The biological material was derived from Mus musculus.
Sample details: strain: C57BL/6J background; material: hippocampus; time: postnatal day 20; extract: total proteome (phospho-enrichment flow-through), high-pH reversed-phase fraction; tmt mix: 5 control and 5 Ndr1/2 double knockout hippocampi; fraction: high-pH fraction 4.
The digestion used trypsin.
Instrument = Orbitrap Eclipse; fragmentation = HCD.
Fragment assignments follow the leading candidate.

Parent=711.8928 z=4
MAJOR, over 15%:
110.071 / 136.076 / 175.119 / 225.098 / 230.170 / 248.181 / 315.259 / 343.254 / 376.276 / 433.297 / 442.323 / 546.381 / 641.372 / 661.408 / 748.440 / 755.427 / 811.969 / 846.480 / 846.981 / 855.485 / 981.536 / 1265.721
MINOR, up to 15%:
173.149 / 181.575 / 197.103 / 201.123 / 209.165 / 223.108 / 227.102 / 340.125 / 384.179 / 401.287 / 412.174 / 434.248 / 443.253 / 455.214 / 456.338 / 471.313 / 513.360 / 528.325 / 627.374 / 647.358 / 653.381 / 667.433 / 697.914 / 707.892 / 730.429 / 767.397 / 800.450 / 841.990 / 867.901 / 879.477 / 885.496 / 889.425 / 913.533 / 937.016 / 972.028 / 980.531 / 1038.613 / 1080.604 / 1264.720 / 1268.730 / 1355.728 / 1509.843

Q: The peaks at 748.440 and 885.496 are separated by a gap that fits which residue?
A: The distance between the peaks is 137.056, which fits the residue mass of histidine (H), 137.059.

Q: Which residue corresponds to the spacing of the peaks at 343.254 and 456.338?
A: It works out to 113.084, which fits leucine or isoleucine (L/I) (residue mass 113.084).

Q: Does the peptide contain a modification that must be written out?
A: Yes. Modification(s): a TMT 6/10/11-plex tag on the N-terminus and a TMT 6/10/11-plex tag on K22.

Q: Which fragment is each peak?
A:
* 110.071 = imm(H)
* 136.076 = imm(Y)
* 197.103 = SH-28 internal
* 201.123 = LS internal
* 225.098 = SH internal
* 227.102 = PE internal
* 230.170 = cleaved tag
* 315.259 = a1
* 340.125 = HSD internal
* 343.254 = b1
* 376.276 = y1
* 433.297 = y2
* 434.248 = y6-18^2
* 443.253 = y6^2
* 455.214 = PELD internal
* 456.338 = b2
* 513.360 = b3
* 528.325 = b8^2
* 546.381 = y3
* 641.372 = b10^2
* 661.408 = y4
* 697.914 = b11^2
* 730.429 = y5-18
* 748.440 = y5
* 755.427 = b12^2
* 811.969 = b13^2
* 846.480 = b14-18^2
* 846.981 = b14-18^2 isotope
* 855.485 = b14^2
* 885.496 = y6
* 937.016 = b15^2
* 972.028 = b16-17^2
* 980.531 = b16^2
* 1038.613 = b8-17
* 1264.720 = b10-17
* 1509.843 = b12

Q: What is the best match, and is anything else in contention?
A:
* (+229.16)-LLGLRGESPELDLSYSHSDLGK(+229.16) (near certain)

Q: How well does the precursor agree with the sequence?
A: Theoretical m/z 711.8931; mass error -0.5 ppm.

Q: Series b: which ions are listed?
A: b1, b2, b3, b8, b10, b11, b12, b13, b14, b15 and b16.

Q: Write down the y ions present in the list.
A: y1, y2, y3, y4, y5 and y6.

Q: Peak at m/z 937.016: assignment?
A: The signal at m/z 937.016 is annotated b15^2: the first 15 residues (LLGLRGESPELDLSY), charge 2+.